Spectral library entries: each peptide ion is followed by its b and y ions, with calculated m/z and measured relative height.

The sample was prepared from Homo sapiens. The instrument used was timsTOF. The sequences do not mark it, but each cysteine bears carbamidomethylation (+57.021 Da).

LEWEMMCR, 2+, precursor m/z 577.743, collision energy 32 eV
335.150(36) = y2;
429.213(24) = b3;
466.190(27) = y3;
558.256(19) = b4;
597.231(41) = y4;
726.273(36) = y5;
912.352(100) = y6;
1041.395(21) = y7

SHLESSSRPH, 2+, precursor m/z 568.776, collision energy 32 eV
225.098(57) = b2;
338.182(45) = b3;
467.225(85) = b4;
583.295(65) = y5;
641.289(52) = b6;
670.327(78) = y6;
799.369(93) = y7;
884.422(45) = b8;
912.453(100) = y8

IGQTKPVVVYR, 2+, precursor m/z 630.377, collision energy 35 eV
299.171(33) = b3;
400.219(50) = b4;
437.251(23) = y3;
528.314(33) = b5;
536.319(28) = y4;
625.367(19) = b6;
635.388(20) = y5;
724.435(4) = b7;
732.440(100) = y6;
823.504(30) = b8;
860.535(61) = y7;
961.583(37) = y8;
1146.663(14) = y10

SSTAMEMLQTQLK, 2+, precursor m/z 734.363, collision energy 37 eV
347.156(51) = b4;
388.255(83) = y3;
489.303(49) = y4;
617.362(55) = y5;
730.446(46) = y6;
738.280(85) = b7;
851.364(43) = b8;
861.486(54) = y7;
990.529(85) = y8;
1121.569(100) = y9;
1192.606(22) = y10

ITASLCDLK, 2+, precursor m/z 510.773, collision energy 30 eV
215.139(20) = b2;
375.224(49) = y3;
535.254(41) = y4;
648.339(33) = y5;
735.371(52) = y6;
761.350(30) = b7;
806.408(100) = y7;
907.455(92) = y8

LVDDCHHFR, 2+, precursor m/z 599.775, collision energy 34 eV
322.187(72) = y2;
459.246(16) = y3;
596.305(41) = y4;
603.244(58) = b5;
756.336(37) = y5;
871.363(33) = y6;
986.390(100) = y7

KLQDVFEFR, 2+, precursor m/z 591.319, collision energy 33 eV
242.186(66) = b2;
322.187(54) = y2;
370.245(67) = b3;
451.230(25) = y3;
485.272(32) = b4;
584.340(52) = b5;
598.298(25) = y4;
697.367(100) = y5;
812.394(58) = y6;
860.451(24) = b7;
940.452(28) = y7;
1007.520(31) = b8;
1053.536(47) = y8

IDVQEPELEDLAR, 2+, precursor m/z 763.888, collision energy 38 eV
456.245(100) = b4;
474.267(87) = y4;
585.288(97) = b5;
603.310(44) = y5;
716.394(47) = y6;
845.436(90) = y7;
924.467(70) = b8;
942.489(57) = y8;
1071.532(39) = y9;
1199.590(82) = y10;
1298.659(57) = y11

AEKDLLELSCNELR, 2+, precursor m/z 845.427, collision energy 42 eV
444.209(78) = b4;
557.293(45) = b5;
670.377(92) = b6;
778.351(59) = y6;
891.435(83) = y7;
1020.478(100) = y8;
1133.562(76) = y9